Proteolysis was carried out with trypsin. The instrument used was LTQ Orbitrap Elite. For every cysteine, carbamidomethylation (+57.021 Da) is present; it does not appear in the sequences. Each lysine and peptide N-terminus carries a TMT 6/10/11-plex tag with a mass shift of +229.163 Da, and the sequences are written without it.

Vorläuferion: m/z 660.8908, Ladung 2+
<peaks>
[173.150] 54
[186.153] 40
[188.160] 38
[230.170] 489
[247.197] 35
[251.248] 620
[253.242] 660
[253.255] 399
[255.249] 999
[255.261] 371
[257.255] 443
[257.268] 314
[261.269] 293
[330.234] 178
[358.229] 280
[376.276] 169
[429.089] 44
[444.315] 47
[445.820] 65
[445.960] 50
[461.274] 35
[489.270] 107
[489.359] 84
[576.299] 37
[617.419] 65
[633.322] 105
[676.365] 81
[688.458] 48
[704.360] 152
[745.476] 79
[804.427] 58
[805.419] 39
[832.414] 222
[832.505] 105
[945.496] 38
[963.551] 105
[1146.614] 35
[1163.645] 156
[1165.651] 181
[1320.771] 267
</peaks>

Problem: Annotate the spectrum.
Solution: 376.276 is y1+, 489.359 is y2+, 617.419 is y3+, 688.458 is y4+, 745.476 is y5+, 832.505 is y6+, 963.551 is y7+, 358.229 is b1+, 489.270 is b2+, 576.299 is b3+, 633.322 is b4+, 704.360 is b5+, 832.414 is b6+, 945.496 is b7+, 330.234 is a1+, 461.274 is a2+, 676.365 is a5+, 804.427 is a6+, 1320.771 is p+, 230.170 is whole tag

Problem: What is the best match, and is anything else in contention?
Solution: QMSGAQIK [secure, 99%]

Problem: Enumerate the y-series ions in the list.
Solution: y1, y2, y3, y4, y5, y6 and y7.

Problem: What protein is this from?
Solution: Poly(rC) binding protein 2 (A0A3Q2CR64), residues 267 to 274 (other genes whose proteins hold it: 8).